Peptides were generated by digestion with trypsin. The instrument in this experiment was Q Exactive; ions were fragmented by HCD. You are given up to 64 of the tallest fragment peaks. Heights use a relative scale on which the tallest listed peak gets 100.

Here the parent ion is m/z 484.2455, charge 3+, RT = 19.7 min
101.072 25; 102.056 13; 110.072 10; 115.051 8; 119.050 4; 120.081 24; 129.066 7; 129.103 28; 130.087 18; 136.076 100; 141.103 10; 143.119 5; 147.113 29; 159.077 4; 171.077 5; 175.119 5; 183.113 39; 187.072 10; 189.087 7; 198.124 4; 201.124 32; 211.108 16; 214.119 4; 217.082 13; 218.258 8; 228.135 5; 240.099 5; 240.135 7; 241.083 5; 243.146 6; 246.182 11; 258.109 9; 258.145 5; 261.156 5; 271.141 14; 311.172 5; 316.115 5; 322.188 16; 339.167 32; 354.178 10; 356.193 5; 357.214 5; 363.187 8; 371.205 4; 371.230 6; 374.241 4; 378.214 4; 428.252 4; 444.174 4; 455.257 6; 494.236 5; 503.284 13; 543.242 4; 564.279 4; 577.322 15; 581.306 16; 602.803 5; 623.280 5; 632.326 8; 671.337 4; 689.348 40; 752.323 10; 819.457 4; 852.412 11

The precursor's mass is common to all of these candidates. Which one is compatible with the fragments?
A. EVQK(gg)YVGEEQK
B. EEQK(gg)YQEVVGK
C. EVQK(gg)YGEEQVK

(C)
Match counts for b and y ions: 3 for A, 1 for B and 7 for C.

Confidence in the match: 98%
Ions assigned: {"101.07": "immonium Q", "102.06": "a_1", "129.10": "y_1-H2O", "130.09": "y_1-NH3", "136.08": "immonium Y", "147.11": "y_1", "159.08": "internal-GE-CO", "187.07": "internal-GE", "201.12": "a_2", "211.11": "b_2-H2O", "228.14": "internal-VQ", "240.10": "internal-EQ-H2O", "246.18": "y_2", "258.11": "internal-EQ", "316.12": "internal-GEE", "339.17": "b_3-H2O", "357.21": "y_3-NH3", "371.21": "internal-QK(gg)", "374.24": "y_3", "444.17": "internal-GEEQ", "503.28": "y_4", "581.31": "b_4-H2O", "602.80": "y_9-H2O++", "632.33": "y_5", "671.34": "y_6-H2O", "689.35": "y_6", "852.41": "y_7"}